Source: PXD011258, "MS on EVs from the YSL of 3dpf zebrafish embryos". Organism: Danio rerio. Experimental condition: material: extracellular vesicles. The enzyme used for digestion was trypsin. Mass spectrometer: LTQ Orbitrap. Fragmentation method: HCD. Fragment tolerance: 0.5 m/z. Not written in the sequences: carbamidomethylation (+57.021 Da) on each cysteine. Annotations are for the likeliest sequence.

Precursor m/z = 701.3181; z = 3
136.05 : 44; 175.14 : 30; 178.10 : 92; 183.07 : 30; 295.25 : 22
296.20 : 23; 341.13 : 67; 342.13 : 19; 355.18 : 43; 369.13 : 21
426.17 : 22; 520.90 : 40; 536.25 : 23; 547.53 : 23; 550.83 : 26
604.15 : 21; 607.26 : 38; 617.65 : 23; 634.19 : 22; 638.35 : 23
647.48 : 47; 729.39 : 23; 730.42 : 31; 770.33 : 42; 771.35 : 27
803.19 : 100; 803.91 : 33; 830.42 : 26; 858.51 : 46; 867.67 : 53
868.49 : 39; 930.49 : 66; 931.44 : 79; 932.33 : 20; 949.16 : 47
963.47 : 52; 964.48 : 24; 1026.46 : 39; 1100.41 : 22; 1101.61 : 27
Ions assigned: immonium Y at 136.05; y1 at 175.14; a1 at 178.10; a2 at 341.13; b2 at 369.13; y9 2+ at 550.83; y5 at 634.19; y13 2+ at 729.39; y14 2+ or b6 at 803.19; y15 2+ at 867.67; b7 at 931.44; b7 isotope at 932.33; y16 2+ at 949.16; y8 at 963.47; y9 at 1100.41
Likeliest peptide: [+42.0106]-YYEFGTQAHSNQIQSMR, probability 85%
Mods: acetylation on the N-terminus; Elemental formula: C91H132N26O30S; Monoisotopic mass: 2100.9323 Da; Share of listed intensity explained: 47%; Bond coverage: 8 of 16; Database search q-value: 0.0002; Source protein: Beta-crystallin A2 (cryba2a, Q6IQU2)